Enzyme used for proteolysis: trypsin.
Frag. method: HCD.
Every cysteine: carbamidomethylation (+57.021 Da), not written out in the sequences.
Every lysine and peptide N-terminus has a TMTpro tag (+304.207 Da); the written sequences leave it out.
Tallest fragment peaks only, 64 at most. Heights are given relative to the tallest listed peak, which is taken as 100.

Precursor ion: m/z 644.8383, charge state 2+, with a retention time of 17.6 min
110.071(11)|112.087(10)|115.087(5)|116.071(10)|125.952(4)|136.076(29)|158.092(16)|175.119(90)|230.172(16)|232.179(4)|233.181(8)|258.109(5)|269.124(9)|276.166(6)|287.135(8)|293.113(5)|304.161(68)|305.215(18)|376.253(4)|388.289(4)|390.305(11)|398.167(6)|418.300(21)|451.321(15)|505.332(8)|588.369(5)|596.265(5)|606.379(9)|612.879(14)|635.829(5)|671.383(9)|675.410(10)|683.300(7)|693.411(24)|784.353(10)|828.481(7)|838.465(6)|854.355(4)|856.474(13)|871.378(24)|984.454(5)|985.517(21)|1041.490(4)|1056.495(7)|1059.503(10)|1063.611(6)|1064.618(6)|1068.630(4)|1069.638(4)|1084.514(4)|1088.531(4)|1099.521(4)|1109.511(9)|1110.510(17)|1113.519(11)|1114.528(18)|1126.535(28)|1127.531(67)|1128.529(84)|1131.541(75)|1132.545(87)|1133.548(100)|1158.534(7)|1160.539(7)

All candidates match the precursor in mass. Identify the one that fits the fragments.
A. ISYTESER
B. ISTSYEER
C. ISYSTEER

ISTSYEER (B).

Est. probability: 99%
Identified fragments: 175.12 -> y1, 304.16 -> y2, 596.27 -> y4, 683.30 -> y5, 784.35 -> y6, 871.38 -> y7, 418.30 -> b1, 505.33 -> b2, 606.38 -> b3, 693.41 -> b4, 856.47 -> b5, 985.52 -> b6, 158.09 -> y1-NH3, 287.14 -> y2-NH3, 854.36 -> y7-NH3, 588.37 -> b3-H2O, 838.47 -> b5-H2O, 390.31 -> a1, 828.48 -> a5, 635.83 -> precursor-H2O++, 112.09 -> imm R-NH3, 136.08 -> imm Y, 305.22 -> tag ion